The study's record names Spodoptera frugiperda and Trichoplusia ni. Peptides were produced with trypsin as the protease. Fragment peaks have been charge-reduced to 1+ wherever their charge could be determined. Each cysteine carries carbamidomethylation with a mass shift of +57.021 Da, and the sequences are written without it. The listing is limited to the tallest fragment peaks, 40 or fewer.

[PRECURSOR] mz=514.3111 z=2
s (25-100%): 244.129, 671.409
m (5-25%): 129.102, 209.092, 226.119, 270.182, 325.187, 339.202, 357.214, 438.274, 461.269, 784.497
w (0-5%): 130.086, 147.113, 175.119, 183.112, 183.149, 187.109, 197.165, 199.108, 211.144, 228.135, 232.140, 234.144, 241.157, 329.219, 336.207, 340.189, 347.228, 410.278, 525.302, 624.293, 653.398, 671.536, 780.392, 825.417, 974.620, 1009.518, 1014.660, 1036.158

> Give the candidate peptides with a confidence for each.
DKIPINLSK (confident)

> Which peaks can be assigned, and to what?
{"y1-H2O": 129.10, "y1-NH3": 130.09, "y1": 147.11, "internal-IP-CO": 183.15, "internal-IP": 211.14, "b2-H2O": 226.12, "internal-IN": 228.14, "y2": 234.14, "b2": 244.13, "internal-PIN": 325.19, "a3": 329.22, "y6++": 336.21, "b3-H2O": 339.20, "b3-NH3": 340.19, "y3": 347.23, "b3": 357.21, "internal-IPIN": 438.27, "y4": 461.27, "internal-PINLS": 525.30, "y6-H2O": 653.40, "y6": 671.41, "y7": 784.50}

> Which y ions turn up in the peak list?
y1, y2, y3, y4, y6 and y7.

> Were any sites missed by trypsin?
The chain stayed uncut after K2, which makes 1.

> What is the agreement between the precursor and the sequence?
With a calculated m/z of 514.3109, the error comes to +0.3 ppm.

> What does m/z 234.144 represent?
It is y2 at m/z 234.144: the last 2 residues (SK), charge 1+.